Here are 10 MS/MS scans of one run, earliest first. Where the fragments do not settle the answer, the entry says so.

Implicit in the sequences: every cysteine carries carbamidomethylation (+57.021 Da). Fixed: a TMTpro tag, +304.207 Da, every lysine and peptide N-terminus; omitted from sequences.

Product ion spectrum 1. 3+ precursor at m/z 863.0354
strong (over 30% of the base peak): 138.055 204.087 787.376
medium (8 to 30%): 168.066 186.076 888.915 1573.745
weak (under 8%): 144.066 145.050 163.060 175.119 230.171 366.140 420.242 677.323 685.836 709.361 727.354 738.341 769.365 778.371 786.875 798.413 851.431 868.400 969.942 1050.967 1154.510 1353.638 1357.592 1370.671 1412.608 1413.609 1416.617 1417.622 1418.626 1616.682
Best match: DGTCIGN[Glycan:HexNAc2Hex5]SSR
Confidence: fairly high, 90%
Close rivals: n/a
Peak assignments: y1 175.12, b1 420.24, b4 738.34, b5 851.43, ox HexNAc fragment 138.06, ox HexNAc fragment 144.07, ox HexNAc-2H2O 168.07, ox HexNAc-H2O 186.08, ox HexNAc 204.09, ox HexHexNAc 366.14, Y0++ 685.84, Y1++ 787.38, Y2++ 888.92, Y3++ 969.94, Y4++ 1050.97, Y0 1370.67, Y1 1573.75

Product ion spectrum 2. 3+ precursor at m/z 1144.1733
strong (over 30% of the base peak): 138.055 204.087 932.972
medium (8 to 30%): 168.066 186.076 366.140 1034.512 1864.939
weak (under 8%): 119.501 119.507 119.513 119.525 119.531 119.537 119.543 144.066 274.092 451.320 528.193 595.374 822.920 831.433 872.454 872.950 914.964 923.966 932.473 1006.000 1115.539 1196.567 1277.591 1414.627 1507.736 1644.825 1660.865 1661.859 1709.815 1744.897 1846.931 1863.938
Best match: ACN[Glycan:HexNAc4Hex5Fuc1]CSGLGSK
Confidence: fairly high, 90%
Close rivals: n/a
Peak assignments: y1 451.32, y3 595.37, ox HexNAc fragment 138.06, ox HexNAc fragment 144.07, ox HexNAc-2H2O 168.07, ox HexNAc-H2O 186.08, ox HexNAc 204.09, ox HexHexNAc 366.14, ox Hex2HexNAc 528.19, Y0++ 831.43, Y1++ 932.97, Y1+Fuc++ 1006.00, Y2++ 1034.51, Y3++ 1115.54, Y4++ 1196.57, Y5++ 1277.59, Y0 1661.86, Y1 1864.94

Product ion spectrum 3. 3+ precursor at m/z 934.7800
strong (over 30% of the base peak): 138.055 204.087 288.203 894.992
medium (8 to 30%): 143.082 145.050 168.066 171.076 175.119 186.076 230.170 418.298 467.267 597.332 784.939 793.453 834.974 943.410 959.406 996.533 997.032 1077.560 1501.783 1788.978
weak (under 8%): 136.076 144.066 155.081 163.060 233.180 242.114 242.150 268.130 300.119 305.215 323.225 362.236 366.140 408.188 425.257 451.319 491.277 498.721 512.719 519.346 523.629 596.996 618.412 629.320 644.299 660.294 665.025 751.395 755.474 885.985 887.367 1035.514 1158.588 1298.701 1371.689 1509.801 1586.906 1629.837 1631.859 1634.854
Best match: ITVHGN[Glycan:HexNAc2Hex5]GSLDIR
Confidence: fairly high, 90%
Close rivals: n/a
Peak assignments: y1 175.12, y2 288.20, b1 418.30, b2 519.35, b3 618.41, b4 755.47, b10 1298.70, ox HexNAc fragment 138.06, ox HexNAc fragment 144.07, ox HexNAc-2H2O 168.07, ox HexNAc-H2O 186.08, ox HexNAc 204.09, ox HexHexNAc 366.14, Y1+++ 597.00, Y0++ 793.45, Y1++ 894.99, Y2++ 996.53, Y3++ 1077.56, Y4++ 1158.59, Y1 1788.98, tag ion 305.22, Y1+++ iso1 597.33, Y2++ iso1 997.03

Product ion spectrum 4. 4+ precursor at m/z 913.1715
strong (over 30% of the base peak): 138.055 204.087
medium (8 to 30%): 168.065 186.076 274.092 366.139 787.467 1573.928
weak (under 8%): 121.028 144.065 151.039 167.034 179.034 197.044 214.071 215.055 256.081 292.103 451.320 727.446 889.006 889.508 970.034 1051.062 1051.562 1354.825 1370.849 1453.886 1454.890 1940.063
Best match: not identified

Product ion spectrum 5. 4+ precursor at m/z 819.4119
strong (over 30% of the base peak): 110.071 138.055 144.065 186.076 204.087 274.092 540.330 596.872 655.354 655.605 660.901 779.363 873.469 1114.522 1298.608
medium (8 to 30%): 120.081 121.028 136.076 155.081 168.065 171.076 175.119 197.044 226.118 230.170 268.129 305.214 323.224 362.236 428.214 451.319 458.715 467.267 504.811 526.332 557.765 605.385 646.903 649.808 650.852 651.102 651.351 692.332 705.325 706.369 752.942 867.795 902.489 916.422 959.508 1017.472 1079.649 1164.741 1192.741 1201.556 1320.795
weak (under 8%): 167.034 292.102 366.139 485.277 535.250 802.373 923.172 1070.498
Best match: RTFVLSALQPSPTHSSSNTQR with O-linked sugar of composition HexNAc1Hex1NeuAc1 (+656.228 Da) (unlocalised)
Confidence: fairly high, 90%
Close rivals: n/a
Peak assignments: y1 175.12, y6 692.33, y7 779.36, y8 916.42, y8++ 458.72, y9 1017.47, y10 1114.52, y10++ 557.77, y11 1201.56, y12 1298.61, y12++ 649.81, b6++ 504.81, b7 1079.65, b7++ 540.33, b8 1192.74, b8++ 596.87, b9 1320.80, b9++ 660.90, b11++ 752.94, y13-NH3++ 705.33, a8 1164.74, ox HexNAc fragment 138.06, ox HexNAc fragment 144.07, ox HexNAc-2H2O 168.07, ox HexNAc-H2O 186.08, ox HexNAc 204.09, ox NeuAc-H2O 274.09, ox NeuAc 292.10, ox HexHexNAc 366.14, Y0++++ 655.35, Y0+++ 873.47, QP internal 226.12, immonium H 110.07, immonium F 120.08, tag ion 305.21, Y0++++ iso1 655.61

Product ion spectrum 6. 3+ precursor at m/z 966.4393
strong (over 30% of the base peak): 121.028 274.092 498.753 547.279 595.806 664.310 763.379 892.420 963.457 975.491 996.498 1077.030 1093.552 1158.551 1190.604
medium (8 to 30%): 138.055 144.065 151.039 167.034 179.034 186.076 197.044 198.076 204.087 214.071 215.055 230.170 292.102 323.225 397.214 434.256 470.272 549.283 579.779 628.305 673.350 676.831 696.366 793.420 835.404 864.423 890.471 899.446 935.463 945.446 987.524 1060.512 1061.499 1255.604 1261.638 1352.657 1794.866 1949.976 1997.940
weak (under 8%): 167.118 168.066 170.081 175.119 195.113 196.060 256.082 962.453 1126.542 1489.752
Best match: EDDVEAPPPPEPT[Glycan:O-HexNAc1Hex1NeuAc2]PR
Confidence: fairly high, 90%
Close rivals: n/a
Peak assignments: y1 175.12, y4 470.27, y6 696.37, y7 793.42, y7++ 397.21, y8 890.47, y9 987.52, b1 434.26, b2 549.28, b3 664.31, b4 763.38, b5 892.42, b6 963.46, b7 1060.51, b6-H2O 945.45, a5 864.42, a6 935.46, ox HexNAc fragment 138.06, ox HexNAc fragment 144.07, ox HexNAc-2H2O 168.07, ox HexNAc-H2O 186.08, ox HexNAc 204.09, ox NeuAc-H2O 274.09, ox NeuAc 292.10, Y0++ 975.49, Y1++ 1077.03, Y0 1949.98, PP-CO internal 167.12, PP internal 195.11

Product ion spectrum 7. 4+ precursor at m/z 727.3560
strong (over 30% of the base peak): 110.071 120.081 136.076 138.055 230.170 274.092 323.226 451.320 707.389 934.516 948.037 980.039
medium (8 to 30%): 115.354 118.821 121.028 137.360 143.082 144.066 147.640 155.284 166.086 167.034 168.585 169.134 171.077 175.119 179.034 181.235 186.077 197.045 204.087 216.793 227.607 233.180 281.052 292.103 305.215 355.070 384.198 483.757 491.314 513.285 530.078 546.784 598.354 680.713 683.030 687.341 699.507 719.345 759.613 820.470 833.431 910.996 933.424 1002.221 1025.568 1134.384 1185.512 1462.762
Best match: SVSEINPTTQM[Oxidation]K, carrying O-linked sugar of composition HexNAc1Hex1NeuAc2 (+947.323 Da) at an undetermined site
Confidence: fairly high, 90%
Close rivals: n/a
Peak assignments: y1 451.32, y2 598.35, y6 1025.57, y6++ 513.29, b2 491.31, b4 707.39, b5 820.47, b6 934.52, ox HexNAc fragment 138.06, ox HexNAc fragment 144.07, ox HexNAc-H2O 186.08, ox HexNAc 204.09, ox NeuAc-H2O 274.09, ox NeuAc 292.10, Y0++ 980.04, tag ion 305.22

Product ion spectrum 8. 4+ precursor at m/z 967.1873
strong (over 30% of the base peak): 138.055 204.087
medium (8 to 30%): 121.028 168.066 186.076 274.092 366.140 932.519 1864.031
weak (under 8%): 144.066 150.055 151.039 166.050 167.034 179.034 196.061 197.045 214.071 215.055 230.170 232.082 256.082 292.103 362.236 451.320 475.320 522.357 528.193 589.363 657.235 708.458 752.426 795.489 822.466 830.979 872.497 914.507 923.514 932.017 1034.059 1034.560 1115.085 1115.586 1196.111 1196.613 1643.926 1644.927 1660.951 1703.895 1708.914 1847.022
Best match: GINYN[Glycan:HexNAc4Hex5NeuAc2]SSVAK
Confidence: fairly high, 90%
Close rivals: n/a
Peak assignments: y1 451.32, y2 522.36, y4 708.46, y5 795.49, b1 362.24, b2 475.32, b3 589.36, b4 752.43, ox HexNAc fragment 138.06, ox HexNAc fragment 144.07, ox HexNAc-2H2O 168.07, ox HexNAc-H2O 186.08, ox HexNAc 204.09, ox NeuAc-H2O 274.09, ox NeuAc 292.10, ox HexHexNAc 366.14, ox Hex2HexNAc 528.19, ox HexHexNAcNeuAc 657.24, Y0++ 830.98, Y1++ 932.52, Y2++ 1034.06, Y3++ 1115.09, Y4++ 1196.11, Y0 1660.95, Y1 1864.03, Y2++ iso1 1034.56, Y3++ iso1 1115.59, Y4++ iso1 1196.61

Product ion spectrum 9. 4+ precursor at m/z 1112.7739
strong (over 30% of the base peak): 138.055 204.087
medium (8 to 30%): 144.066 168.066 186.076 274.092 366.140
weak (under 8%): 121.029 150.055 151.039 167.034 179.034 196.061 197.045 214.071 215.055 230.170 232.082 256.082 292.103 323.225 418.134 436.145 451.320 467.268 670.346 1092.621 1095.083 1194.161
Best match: no confident match

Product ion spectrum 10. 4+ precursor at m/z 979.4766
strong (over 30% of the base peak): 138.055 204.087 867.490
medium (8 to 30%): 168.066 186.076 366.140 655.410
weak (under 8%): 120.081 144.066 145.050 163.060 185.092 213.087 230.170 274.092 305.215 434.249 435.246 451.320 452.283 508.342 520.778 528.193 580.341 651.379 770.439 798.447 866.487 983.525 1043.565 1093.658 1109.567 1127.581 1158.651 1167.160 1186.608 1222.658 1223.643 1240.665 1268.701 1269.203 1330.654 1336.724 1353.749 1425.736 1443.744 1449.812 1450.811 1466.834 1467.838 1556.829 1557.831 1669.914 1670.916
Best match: FQAFAN[Glycan:HexNAc3Hex6]GSLLIPDFGK
Confidence: fairly high, 90%
Close rivals: n/a
Peak assignments: y1 451.32, y2 508.34, y3 655.41, y4 770.44, y5 867.49, y5++ 434.25, y7 1093.66, b1 452.28, b2 580.34, b3 651.38, b4 798.45, b6 983.53, b8 1127.58, b9 1240.67, b10 1353.75, b11 1466.83, b8-H2O 1109.57, b9-H2O 1222.66, b9-NH3 1223.64, b10-NH3 1336.72, b11-NH3 1449.81, ox HexNAc fragment 138.06, ox HexNAc fragment 144.07, ox HexNAc-2H2O 168.07, ox HexNAc-H2O 186.08, ox HexNAc 204.09, ox HexHexNAc 366.14, ox Hex2HexNAc 528.19, Y0++ 1167.16, Y1++ 1268.70, PD-CO internal 185.09, PD internal 213.09, immonium F 120.08, tag ion 305.22, Y1++ iso1 1269.20, b11-NH3 iso1 1450.81, b11 iso1 1467.84

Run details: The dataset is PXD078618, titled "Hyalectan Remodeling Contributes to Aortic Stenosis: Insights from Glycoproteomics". Source species: Homo sapiens. Enzymatic digestion was performed using trypsin. Data were collected with HCD fragmentation on Orbitrap Ascend.